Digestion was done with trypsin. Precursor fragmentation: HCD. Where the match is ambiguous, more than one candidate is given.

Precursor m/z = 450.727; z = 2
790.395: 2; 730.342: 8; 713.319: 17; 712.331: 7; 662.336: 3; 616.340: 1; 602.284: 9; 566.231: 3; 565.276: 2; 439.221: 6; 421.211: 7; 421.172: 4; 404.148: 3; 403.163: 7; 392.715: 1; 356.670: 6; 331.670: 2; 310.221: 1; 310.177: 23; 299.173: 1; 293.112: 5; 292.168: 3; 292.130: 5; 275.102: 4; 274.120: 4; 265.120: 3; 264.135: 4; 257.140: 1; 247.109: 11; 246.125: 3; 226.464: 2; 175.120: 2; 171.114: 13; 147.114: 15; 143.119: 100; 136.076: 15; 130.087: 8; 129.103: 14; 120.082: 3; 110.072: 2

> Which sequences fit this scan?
{"GIQYEYK": 0.99}

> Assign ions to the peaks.
129.103 y1-H2O+, 130.087 y1-NH3+, 136.076 Imm-Y, 143.119 a2+, 147.114 y1+, 171.114 b2+, 264.135 int(QY-CO), 265.120 int(YE-CO), 275.102 int(YE-H2O), 292.130 int(QY), 292.168 y2-H2O+, 293.112 int(YE), 299.173 b3+, 310.177 y2+, 356.670 y5-H2O++, 403.163 int(QYE-H2O), 421.172 int(QYE), 421.211 y3-H2O+, 439.221 y3+, 602.284 y4+, 712.331 y5-H2O+, 713.319 y5-NH3+, 730.342 y5+